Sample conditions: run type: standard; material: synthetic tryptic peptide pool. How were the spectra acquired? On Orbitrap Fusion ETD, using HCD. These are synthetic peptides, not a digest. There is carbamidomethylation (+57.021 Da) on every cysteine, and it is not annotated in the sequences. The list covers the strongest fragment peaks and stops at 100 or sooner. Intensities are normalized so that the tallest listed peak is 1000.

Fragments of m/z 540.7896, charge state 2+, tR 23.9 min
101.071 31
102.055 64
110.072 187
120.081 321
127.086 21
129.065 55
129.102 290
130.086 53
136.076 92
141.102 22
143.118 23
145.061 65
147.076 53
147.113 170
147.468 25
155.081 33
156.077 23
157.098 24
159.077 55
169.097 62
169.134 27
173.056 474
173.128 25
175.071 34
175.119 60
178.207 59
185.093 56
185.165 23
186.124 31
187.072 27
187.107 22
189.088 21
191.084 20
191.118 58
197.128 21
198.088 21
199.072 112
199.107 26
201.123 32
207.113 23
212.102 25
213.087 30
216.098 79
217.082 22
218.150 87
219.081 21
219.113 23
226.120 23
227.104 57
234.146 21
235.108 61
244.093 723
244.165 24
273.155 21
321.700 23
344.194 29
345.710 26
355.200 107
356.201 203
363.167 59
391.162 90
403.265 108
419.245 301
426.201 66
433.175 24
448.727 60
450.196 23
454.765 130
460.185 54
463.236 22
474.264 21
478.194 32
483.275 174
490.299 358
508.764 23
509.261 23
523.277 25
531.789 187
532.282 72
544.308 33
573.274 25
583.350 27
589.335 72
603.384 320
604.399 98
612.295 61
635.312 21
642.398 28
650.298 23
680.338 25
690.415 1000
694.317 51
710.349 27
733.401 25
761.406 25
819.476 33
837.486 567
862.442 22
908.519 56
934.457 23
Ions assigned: y7 at 690.415; b3 at 244.093; y8 at 837.486; b2 at 173.056; y5 at 490.299; imm. F at 120.081; y6 at 603.384; y8++ at 419.245; y1-H2O at 129.102; y10++ at 483.275; y1 at 147.113; y9++ at 454.765; y4 at 403.265; b4 at 391.162; y2 at 218.150; a3 at 216.098; a2 at 145.061; FS internal at 235.108; a4 at 363.167; AF-CO internal at 191.118; y9 at 908.519; GA internal at 129.065; b5-H2O at 460.185; y1-NH3 at 130.086; y8-H2O at 819.476; b5 at 478.194; y2-NH3 at 201.123; GA-CO internal at 101.071; GK internal at 186.124; SGKA internal at 344.194; y7++ at 345.710; FS-CO internal at 207.113; AF internal at 219.113; a5 at 450.196; b10 at 934.457; SGK internal at 273.155
Proposed sequence: DGAFSLSGKAK
Reliability: 99%
Modifications: none; Error: +3.3 ppm; Bond coverage: 9 of 10; Neutral mass: 1079.565 Da; Specificity: one end was not made by the enzyme; Order taken from the database: G8-K9